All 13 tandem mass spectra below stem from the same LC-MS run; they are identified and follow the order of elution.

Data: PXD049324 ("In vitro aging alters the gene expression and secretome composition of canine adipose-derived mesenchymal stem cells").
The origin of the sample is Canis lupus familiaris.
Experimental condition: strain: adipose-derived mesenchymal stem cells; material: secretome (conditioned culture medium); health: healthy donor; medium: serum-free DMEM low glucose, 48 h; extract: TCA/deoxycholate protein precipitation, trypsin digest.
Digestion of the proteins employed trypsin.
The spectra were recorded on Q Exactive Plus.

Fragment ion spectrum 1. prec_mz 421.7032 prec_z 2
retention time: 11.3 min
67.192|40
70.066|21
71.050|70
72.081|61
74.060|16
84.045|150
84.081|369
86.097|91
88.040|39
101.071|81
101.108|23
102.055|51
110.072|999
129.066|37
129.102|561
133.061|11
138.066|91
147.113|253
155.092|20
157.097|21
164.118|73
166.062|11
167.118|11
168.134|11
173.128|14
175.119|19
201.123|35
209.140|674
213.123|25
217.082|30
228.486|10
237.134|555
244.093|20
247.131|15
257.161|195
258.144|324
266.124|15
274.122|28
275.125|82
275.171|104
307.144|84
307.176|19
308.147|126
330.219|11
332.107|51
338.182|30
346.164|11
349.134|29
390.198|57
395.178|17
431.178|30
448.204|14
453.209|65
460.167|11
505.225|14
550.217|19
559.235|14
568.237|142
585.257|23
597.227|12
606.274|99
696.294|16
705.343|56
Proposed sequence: HVTDDQK, almost certain, 99%
Cleavages seen: 6 of 6; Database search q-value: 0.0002; Stretches of unproven order: none
Fragment assignments: 110.072 immonium H; 209.140 a2; 129.102 y1-H2O; 237.134 b2; 84.081 immonium K-NH3; 258.144 y2-NH3; 147.113 y1; 257.161 y2-H2O; 84.045 immonium Q-NH3; 568.237 b5; 275.171 y2; 606.274 y5; 101.071 immonium Q; 453.209 b4; 72.081 immonium V; 390.198 y3; 705.343 y6; 332.107 TDD internal; 88.040 immonium D; 201.123 VT internal; 338.182 b3; 431.178 VTDD internal; 217.082 TD internal; 101.108 immonium K; 244.093 DQ internal; 74.060 immonium T; 696.294 b6; 173.128 VT-CO internal; 505.225 y4; 460.167 TDDQ internal

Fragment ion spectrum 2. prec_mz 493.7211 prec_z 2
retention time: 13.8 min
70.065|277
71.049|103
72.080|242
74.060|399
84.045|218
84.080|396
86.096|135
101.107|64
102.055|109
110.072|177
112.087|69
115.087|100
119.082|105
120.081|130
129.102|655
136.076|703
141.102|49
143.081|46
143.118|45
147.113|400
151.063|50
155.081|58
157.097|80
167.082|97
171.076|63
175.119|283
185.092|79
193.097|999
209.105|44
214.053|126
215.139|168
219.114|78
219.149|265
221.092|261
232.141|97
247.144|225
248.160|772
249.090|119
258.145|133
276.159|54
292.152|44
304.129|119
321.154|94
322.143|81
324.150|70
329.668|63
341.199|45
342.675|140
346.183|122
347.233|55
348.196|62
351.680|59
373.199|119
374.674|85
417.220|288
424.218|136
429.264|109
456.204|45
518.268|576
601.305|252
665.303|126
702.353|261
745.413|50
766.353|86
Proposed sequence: GYTM(+15.99)TANGR, almost certain, 99%
Cleavages seen: 7 of 8; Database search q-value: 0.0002; Stretches of unproven order: G1-Y2
Fragment assignments: 193.097 a2; 136.076 immonium Y; 518.268 y5; 74.060 immonium T; 417.220 y4; 175.119 y1; 221.092 b2; 702.353 y7-CH4SO; 601.305 y6-CH4SO; 665.303 y6; 346.183 y3; 304.129 b3-H2O; 232.141 y2; 766.353 y7; 374.674 y7-H2O(2+); 322.143 b3; 324.150 y6-H2O(2+); 112.087 immonium R-NH3; 456.204 y8-H2O(2+)

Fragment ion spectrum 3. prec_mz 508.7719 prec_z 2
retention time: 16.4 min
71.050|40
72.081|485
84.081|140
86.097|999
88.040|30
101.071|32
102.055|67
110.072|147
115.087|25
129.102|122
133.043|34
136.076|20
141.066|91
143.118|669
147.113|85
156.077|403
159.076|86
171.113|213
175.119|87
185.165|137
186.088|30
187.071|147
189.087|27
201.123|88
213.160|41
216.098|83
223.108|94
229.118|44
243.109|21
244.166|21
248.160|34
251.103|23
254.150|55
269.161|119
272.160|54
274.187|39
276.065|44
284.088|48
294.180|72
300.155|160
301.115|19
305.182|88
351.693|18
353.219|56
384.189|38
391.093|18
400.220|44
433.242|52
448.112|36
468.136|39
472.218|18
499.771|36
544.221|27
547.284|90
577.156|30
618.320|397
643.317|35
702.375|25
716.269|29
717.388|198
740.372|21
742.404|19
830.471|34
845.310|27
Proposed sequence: ADLVANQGTK, almost certain, 99%
Cleavages seen: 8 of 9; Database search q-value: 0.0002; Source protein: Ribosome-binding protein 1 (RRBP1, Q28298); Location: 672-681; Protein's organism: Canis lupus; Stretches of unproven order: A1-D2
Fragment assignments: 86.097 immonium L/I; 143.118 VA-CO internal; 72.081 immonium V; 618.320 y6; 171.113 VA internal; 717.388 y7; 300.155 b3; 187.071 b2; 84.081 immonium K-NH3; 185.165 LV-CO internal; 129.102 y1-H2O; 547.284 y5; 201.123 DL-CO internal; 305.182 y3; 159.076 a2; 147.113 y1; 272.160 a3; 433.242 y4; 229.118 DL internal; 213.160 LV internal; 499.771 precursor-H2O(2+); 830.471 y8; 248.160 y2; 101.071 immonium Q; 186.088 AN internal; 88.040 immonium D; 243.109 NQ internal

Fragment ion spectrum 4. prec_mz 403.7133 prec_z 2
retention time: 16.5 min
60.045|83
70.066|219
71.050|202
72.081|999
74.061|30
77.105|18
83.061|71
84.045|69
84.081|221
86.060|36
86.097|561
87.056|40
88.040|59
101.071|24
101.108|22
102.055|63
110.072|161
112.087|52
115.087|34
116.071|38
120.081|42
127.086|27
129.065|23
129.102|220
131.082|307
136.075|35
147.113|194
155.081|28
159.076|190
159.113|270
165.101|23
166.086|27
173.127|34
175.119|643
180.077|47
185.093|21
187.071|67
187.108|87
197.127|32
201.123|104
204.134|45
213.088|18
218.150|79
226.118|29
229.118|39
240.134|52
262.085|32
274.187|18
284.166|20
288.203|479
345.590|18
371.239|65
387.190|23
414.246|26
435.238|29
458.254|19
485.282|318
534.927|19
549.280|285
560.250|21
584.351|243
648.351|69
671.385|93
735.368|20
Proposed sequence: ASVNM(+15.99)LR, almost certain, 99%
Cleavages seen: 5 of 6; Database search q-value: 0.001; Stretches of unproven order: A1-S2
Fragment assignments: 72.081 immonium V; 175.119 y1; 86.097 immonium L/I; 288.203 y2; 485.282 y4-CH4SO; 131.082 a2; 549.280 y4; 159.113 SV-CO internal; 584.351 y5-CH4SO; 159.076 b2; 671.385 y6-CH4SO; 187.108 SV internal; 60.045 immonium S; 648.351 y5; 371.239 y3-CH4SO; 112.087 immonium R-NH3; 240.134 b3-H2O; 87.056 immonium N; 262.085 NM(+15.99) internal; 435.238 y3

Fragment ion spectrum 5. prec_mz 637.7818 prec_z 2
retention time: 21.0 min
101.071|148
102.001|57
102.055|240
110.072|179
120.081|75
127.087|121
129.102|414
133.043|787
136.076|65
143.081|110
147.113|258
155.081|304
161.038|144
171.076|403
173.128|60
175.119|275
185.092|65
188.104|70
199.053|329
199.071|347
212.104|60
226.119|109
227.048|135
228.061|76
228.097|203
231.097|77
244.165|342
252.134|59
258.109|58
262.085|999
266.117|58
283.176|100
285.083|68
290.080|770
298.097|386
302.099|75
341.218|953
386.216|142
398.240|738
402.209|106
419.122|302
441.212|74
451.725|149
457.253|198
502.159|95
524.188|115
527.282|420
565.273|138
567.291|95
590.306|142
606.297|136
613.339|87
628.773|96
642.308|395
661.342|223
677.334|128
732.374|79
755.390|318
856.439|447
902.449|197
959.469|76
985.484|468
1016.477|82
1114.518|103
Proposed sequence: C(+57.02)EETLDEGPPK, almost certain, 99%
Cleavages seen: 10 of 10; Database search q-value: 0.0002; Stretches of unproven order: none
Fragment assignments: 262.085 a2; 341.218 y3; 133.043 a1; 290.080 b2; 398.240 y4; 985.484 y9; 856.439 y8; 527.282 y5; 129.102 y1-H2O; 642.308 y6; 244.165 y2; 755.390 y7; 155.081 GP internal; 419.122 b3; 147.113 y1; 102.055 immonium E; 127.087 GP-CO internal; 1114.518 y10; 628.773 precursor-H2O(2+); 502.159 b4-H2O; 231.097 ET internal; 302.099 DEG internal; 252.134 GPP internal

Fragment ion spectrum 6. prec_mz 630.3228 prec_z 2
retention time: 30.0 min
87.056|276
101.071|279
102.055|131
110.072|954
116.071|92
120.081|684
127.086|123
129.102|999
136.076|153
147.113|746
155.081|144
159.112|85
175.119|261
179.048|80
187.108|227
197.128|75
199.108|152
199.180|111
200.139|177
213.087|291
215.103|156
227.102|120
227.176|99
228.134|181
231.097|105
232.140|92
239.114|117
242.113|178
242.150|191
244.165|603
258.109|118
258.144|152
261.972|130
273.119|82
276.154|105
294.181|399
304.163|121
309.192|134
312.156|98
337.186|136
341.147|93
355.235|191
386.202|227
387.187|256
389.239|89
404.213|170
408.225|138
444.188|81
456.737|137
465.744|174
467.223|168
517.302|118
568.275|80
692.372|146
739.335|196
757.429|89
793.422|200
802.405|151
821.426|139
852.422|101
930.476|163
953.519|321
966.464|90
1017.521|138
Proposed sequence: (+42.01)-TSVHTGNINFK, almost certain, 99%
Cleavages seen: 8 of 10; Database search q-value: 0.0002; Source protein: Catenin alpha-1 (CTNNA1, A0A8C0SQK1); Location: 14-24; Protein's organism: Canis lupus; Stretches of unproven order: T1-S2, G6-N7
Fragment assignments: 129.102 y1-H2O; 110.072 immonium H; 147.113 y1; 120.081 immonium F; 294.181 y2; 213.087 b2-H2O; 87.056 immonium N; 386.202 TGNI internal; 793.422 y7; 739.335 b7; 465.744 y8(2+); 467.223 b4; 930.476 y8; 692.372 y6; 408.225 y3; 456.737 y8-H2O(2+); 231.097 b2; 852.422 b8; 312.156 b3-H2O; 116.071 a1; 966.464 b9; 273.119 TGN internal; 568.275 b5

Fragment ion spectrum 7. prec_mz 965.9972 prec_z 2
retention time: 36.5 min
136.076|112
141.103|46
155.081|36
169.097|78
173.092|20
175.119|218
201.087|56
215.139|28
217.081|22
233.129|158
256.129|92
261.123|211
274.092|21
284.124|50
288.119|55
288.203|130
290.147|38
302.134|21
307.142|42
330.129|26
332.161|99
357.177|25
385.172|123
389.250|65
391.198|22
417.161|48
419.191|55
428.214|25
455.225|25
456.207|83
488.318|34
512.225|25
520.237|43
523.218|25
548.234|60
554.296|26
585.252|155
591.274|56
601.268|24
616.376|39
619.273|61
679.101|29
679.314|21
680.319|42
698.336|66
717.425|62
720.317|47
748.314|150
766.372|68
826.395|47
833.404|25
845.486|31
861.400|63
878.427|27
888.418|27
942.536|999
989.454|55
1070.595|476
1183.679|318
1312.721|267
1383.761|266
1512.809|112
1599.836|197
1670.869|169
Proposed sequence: YPASEAEIQPQTQVTLR, almost certain, 99%
Cleavages seen: 15 of 16; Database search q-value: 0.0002; Source protein: Inactive tyrosine-protein kinase 7 (PTK7, A0A8C0QD72); Location: 133-149; Protein's organism: Canis lupus; Stretches of unproven order: Y1-P2
Fragment assignments: 942.536 y8; 1070.595 y9; 1183.679 y10; 1312.721 y11; 1383.761 y12; 175.119 y1; 261.123 b2; 1599.836 y14; 1670.869 y15; 233.129 a2; 585.252 PASEAE internal; 748.314 b7; 288.203 y2; 385.172 PASE internal; 136.076 immonium Y; 1512.809 y13; 332.161 b3; 256.129 PAS internal; 456.207 PASEA internal; 169.097 PA internal; 389.250 y3; 861.400 b8; 717.425 y6; 619.273 b6; 548.234 b5; 201.087 EA internal; 591.274 a6; 989.454 b9; 288.119 ASE internal; 419.191 b4; 417.161 SEAE internal; 720.317 a7; 141.103 PA-CO internal; 520.237 a5; 616.376 y5; 488.318 y4; 845.486 y7; 215.139 TL internal; 554.296 PQTQV internal; 330.129 EAE internal; 455.225 QPQT internal; 833.404 a8; 601.268 b6-H2O; 391.198 a4; 217.081 SE internal; 173.092 EA-CO internal

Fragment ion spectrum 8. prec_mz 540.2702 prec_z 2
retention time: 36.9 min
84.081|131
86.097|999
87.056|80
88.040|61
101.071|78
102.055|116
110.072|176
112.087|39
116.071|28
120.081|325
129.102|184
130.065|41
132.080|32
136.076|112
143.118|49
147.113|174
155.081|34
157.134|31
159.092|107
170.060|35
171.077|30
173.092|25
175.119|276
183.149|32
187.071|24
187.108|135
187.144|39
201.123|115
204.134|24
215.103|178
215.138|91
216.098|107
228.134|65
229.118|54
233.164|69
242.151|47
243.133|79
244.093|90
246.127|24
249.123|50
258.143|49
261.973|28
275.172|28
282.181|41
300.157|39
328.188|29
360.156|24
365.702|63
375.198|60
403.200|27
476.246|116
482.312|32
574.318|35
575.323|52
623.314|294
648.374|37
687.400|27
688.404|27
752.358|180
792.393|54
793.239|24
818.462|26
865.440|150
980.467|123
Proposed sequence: VDLEFTAER, almost certain, 99%
Cleavages seen: 7 of 8; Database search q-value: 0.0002; Stretches of unproven order: A7-E8
Fragment assignments: 86.097 immonium L/I; 120.081 immonium F; 623.314 y5; 175.119 y1; 752.358 y6; 215.103 b2; 865.440 y7; 187.108 a2; 980.467 y8; 102.055 immonium E; 476.246 y4; 201.123 DL-CO internal; 215.138 LE-CO internal; 243.133 LE internal; 88.040 immonium D; 375.198 y3; 229.118 DL internal; 249.123 FT internal; 112.087 immonium R-NH3; 155.081 TA-H2O internal; 328.188 b3; 173.092 TA internal

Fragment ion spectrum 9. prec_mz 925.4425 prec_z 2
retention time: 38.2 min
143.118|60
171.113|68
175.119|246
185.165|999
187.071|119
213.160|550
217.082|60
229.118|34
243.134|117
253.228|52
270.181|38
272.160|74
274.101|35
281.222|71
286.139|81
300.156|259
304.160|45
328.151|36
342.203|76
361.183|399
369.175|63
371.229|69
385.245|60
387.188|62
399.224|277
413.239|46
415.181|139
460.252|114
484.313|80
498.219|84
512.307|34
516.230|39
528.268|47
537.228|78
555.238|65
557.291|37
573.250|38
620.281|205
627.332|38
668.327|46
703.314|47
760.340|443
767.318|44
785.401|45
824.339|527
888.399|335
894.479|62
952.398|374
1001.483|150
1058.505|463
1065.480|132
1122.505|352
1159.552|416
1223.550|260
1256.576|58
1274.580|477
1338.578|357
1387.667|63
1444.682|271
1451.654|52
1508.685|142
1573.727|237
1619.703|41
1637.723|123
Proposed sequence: VIEGLDTGLQGM(+15.99)C(+57.02)VGER, almost certain, 99%
Cleavages seen: 15 of 16; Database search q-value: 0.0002; Source protein: peptidylprolyl isomerase (FKBP10, A0A8C0YU11); Location: 435-451; Protein's organism: Canis lupus; Stretches of unproven order: V1-I2
Fragment assignments: 185.165 a2; 213.160 b2; 824.339 y7; 1274.580 y12-CH4SO; 1058.505 y10-CH4SO; 760.340 y7-CH4SO; 1159.552 y11-CH4SO; 361.183 y3; 952.398 y8; 1338.578 y12; 1122.505 y10; 888.399 y8-CH4SO; 399.224 b4; 1444.682 y14-CH4SO; 1223.550 y11; 300.156 IEG internal; 175.119 y1; 1573.727 y15-CH4SO; 620.281 y5; 1001.483 y9-CH4SO; 1508.685 y14; 415.181 EGLD internal; 1065.480 y9; 1637.723 y15; 187.071 EG internal; 243.134 IE internal; 460.252 y4; 286.139 GLD internal; 484.313 a5; 342.203 b3; 272.160 TGL internal; 371.229 a4; 171.113 GL internal; 1387.667 y13-CH4SO; 387.188 GLDT internal; 143.118 GL-CO internal; 217.082 DT internal; 1451.654 y13; 703.314 y6-CH4SO; 413.239 IEGL internal; 304.160 y2; 785.401 b8; 767.318 y6; 1619.703 y15-H2O; 627.332 b6; 274.101 DTG internal; 229.118 LD internal; 512.307 b5

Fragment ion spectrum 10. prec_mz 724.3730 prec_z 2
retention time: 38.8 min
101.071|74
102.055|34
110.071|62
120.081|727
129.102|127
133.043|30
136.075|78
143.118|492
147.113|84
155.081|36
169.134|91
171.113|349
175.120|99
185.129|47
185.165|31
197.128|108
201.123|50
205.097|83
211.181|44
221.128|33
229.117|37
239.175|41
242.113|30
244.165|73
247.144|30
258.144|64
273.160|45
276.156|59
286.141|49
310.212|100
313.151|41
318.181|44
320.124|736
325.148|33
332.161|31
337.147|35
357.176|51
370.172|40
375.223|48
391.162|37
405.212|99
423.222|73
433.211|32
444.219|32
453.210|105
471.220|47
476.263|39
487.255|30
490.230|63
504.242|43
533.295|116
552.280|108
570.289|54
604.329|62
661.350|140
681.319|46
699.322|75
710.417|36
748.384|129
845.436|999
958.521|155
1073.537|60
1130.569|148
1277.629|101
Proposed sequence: AVFGDLPSGAGTVEK, almost certain, 99%
Cleavages seen: 11 of 14; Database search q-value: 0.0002; Stretches of unproven order: A1-V2, G4-D5, G11-T12
Fragment assignments: 845.436 y9; 320.124 FGD internal; 120.081 immonium F; 143.118 a2; 171.113 b2; 958.521 y10; 1130.569 y12; 661.350 y7; 748.384 y8; 129.102 y1-H2O; 533.295 y5; 1277.629 y13; 147.113 y1; 205.097 FG internal; 423.222 y9(2+); 258.144 y2-H2O; 490.230 b5; 604.329 y6; 276.156 y2; 201.123 TV internal; 286.141 GDL internal; 375.223 y3; 471.220 PSGAGT internal; 318.181 b3; 313.151 PSGA internal; 370.172 PSGAG internal; 229.117 DL internal; 102.055 immonium E; 433.211 FGDL internal; 242.113 PSG internal; 247.144 VF internal

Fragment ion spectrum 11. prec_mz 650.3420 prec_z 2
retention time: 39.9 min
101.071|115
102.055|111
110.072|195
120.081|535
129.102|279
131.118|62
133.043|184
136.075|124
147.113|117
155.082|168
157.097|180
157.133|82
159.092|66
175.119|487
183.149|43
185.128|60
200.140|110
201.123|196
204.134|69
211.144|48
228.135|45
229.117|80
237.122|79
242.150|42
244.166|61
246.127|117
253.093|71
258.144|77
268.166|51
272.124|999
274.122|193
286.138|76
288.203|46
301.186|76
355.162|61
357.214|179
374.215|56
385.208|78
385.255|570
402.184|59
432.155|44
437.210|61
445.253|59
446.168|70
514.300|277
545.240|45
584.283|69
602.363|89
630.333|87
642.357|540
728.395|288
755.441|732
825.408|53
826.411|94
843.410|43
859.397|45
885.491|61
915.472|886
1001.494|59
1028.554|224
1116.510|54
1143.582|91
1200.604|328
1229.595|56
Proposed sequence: VGDLC(+57.02)LQEPLR, almost certain, 99%
Cleavages seen: 10 of 10; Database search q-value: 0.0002; Source protein: Gamma-interferon-inducible lysosomal thiol reductase (IFI30, A0A8C0S129); Location: 46-56; Protein's organism: Canis lupus; Stretches of unproven order: none
Fragment assignments: 272.124 b3; 915.472 y7; 755.441 y6; 385.255 y3; 642.357 y5; 175.119 y1; 1200.604 y10; 129.102 a2; 514.300 y4; 1028.554 y8; 201.123 DL-CO internal; 274.122 LC(+57.02) internal; 133.043 immonium C(cam); 157.097 b2; 357.214 a4; 246.127 LC(+57.02)-CO internal; 101.071 immonium Q; 102.055 immonium E; 1143.582 y9; 229.117 DL internal; 385.208 b4; 286.138 GDL internal; 446.168 GDLC(+57.02) internal; 355.162 QEP internal; 211.144 PL internal; 288.203 y2; 545.240 b5; 183.149 PL-CO internal; 242.150 LQ internal

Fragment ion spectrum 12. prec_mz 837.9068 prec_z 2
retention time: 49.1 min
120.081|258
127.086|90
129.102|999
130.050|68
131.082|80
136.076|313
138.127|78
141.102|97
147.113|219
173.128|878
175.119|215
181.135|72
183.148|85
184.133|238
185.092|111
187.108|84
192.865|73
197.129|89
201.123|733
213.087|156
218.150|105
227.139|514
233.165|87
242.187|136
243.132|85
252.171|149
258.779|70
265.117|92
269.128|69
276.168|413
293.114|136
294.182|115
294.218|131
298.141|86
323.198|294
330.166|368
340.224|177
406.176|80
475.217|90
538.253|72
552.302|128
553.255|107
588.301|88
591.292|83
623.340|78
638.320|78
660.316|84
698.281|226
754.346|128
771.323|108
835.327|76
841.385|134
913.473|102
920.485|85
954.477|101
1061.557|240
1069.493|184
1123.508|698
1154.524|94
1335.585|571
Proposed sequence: SLEYLDLSYNQMAK, almost certain, 99%
Cleavages seen: 8 of 13; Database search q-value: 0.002; Source protein: Lumican (LUM, A0A8C0SV20); Location: 185-198; Protein's organism: Canis lupus; Stretches of unproven order: S1-L2, Y4-L5, S8-Y9, N10-M12
Fragment assignments: 129.102 y1-H2O; 173.128 a2; 201.123 b2; 330.166 b3; 136.076 immonium Y; 147.113 y1; 1069.493 y9; 841.385 y7; 218.150 y2; 954.477 y8; 475.217 b4-H2O; 588.301 b5-H2O; 591.292 y5

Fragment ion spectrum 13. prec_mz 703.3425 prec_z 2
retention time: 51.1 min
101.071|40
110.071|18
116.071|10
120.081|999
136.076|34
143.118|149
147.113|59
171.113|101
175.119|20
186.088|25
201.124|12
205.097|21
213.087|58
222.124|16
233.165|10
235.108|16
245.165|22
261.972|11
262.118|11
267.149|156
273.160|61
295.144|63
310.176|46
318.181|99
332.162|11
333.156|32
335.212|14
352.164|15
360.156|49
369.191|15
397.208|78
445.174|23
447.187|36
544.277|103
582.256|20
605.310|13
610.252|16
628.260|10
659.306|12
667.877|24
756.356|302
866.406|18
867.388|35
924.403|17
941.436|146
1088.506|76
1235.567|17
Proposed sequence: GLFFGQPDFSYK, almost certain, 99%
Cleavages seen: 9 of 11; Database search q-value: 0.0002; Stretches of unproven order: G1-L2, G5-Q6
Fragment assignments: 120.081 immonium F; 756.356 y6; 267.149 FF-CO internal; 143.118 a2; 941.436 y8; 544.277 y4; 171.113 b2; 318.181 b3; 397.208 y3; 1088.506 y9; 295.144 FF internal; 147.113 y1; 213.087 PD internal; 360.156 PDF internal; 310.176 y2; 101.071 immonium Q; 447.187 PDFS internal; 867.388 y7-NH3; 136.076 immonium Y; 333.156 FGQ internal; 186.088 GQ internal; 205.097 FG internal; 866.406 y7-H2O; 924.403 y8-NH3; 1235.567 y10; 610.252 PDFSY internal; 235.108 FS internal; 352.164 FFG internal; 659.306 y5